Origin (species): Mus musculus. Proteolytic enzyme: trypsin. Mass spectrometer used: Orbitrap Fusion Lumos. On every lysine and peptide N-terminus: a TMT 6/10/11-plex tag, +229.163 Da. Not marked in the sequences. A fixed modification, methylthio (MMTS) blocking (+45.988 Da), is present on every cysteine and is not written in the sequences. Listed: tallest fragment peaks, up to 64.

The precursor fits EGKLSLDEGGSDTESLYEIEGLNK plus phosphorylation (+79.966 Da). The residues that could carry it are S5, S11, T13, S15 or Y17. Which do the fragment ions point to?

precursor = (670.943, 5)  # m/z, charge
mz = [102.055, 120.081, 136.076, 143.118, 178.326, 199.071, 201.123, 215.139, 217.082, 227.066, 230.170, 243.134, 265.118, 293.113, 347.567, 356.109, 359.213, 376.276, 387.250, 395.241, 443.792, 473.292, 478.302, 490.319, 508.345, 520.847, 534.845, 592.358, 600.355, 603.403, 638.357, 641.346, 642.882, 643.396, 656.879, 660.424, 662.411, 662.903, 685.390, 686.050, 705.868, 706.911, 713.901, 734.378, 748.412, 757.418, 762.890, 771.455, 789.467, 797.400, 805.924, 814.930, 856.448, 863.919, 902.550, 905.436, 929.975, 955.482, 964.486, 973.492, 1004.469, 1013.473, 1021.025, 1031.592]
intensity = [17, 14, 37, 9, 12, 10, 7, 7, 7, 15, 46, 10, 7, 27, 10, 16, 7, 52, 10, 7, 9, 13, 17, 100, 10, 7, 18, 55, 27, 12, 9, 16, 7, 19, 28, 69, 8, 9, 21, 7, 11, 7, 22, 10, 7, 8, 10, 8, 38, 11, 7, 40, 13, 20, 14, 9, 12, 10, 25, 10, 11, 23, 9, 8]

Supporting ion data: b7(2+) at 641.346, b8(2+) at 705.868 and b10(2+) at 762.890. Fit: S5, not S11. It is S5, and not T13, that fits b7(2+) at 641.346, b8(2+) at 705.868 and b12(2+) at 863.919. Modification at S5 explains b7(2+) at 641.346, b8(2+) at 705.868 and b12(2+) at 863.919; modification at S15 does not. The modification is on S5: EGKLS(+79.97)LDEGGSDTESLYEIEGLNK.

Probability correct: 0.99
Matched peaks:
y1: 376.28
y2: 490.32
y3: 603.40
y4: 660.42
y5: 789.47
y5(2+): 395.24
y6: 902.55
y7: 1031.59
b1: 359.21
b3(2+): 387.25
b4(2+): 443.79
b7(2+): 641.35
b8(2+): 705.87
b9(2+): 734.38
b10(2+): 762.89
b12(2+): 863.92
y2-NH3: 473.29
y4-NH3: 643.40
y5-H2O: 771.46
b5-H3PO4(2+): 478.30
b6-H3PO4(2+): 534.85
b7-H3PO4(2+): 592.36
b8-H3PO4(2+): 656.88
b9-H3PO4(2+): 685.39
b10-H3PO4(2+): 713.90
b11-H3PO4(2+): 757.42
b11-H2O(2+): 797.40
b12-H3PO4(2+): 814.93
b13-H2O(2+): 905.44
b14-H3PO4(2+): 929.98
b15-H3PO4(2+): 973.49
b15-H2O(2+): 1013.47
DT-H2O internal: 199.07
SL internal: 201.12
EI-CO internal: 215.14
DT internal: 217.08
EI internal: 243.13
YE-CO internal: 265.12
YE internal: 293.11
imm E: 102.06
imm Y: 136.08
cleaved tag: 230.17